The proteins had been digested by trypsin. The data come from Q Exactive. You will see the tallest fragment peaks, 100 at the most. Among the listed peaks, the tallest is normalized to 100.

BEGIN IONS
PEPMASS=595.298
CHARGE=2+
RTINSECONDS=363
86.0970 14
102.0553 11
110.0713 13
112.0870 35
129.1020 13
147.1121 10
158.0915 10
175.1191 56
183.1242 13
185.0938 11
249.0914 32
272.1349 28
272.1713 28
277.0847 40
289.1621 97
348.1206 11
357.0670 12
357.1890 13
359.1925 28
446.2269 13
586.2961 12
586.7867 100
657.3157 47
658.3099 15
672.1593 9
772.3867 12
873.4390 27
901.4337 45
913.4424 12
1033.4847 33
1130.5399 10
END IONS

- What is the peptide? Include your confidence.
  RAEQSSLENR (0.99)

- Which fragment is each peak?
  175.1191: y1
289.1621: y2
1033.4847: y9
357.1890: b3
772.3867: b7
901.4337: b8
158.0915: y1-NH3
272.1349: y2-NH3
873.4390: a8
586.2961: prec-H2O++
586.7867: prec-NH3++
86.0970: immonium L/I
102.0553: immonium E
112.0870: immonium R-NH3
Further peaks fit a co-eluting peptide: M[+15.9949]EAGQPNSPDK/2 at m/z 595.26, with y1 147.1121, b2 277.0847, b3 348.1206, y3 359.1925, y4 446.2269, y6 657.3157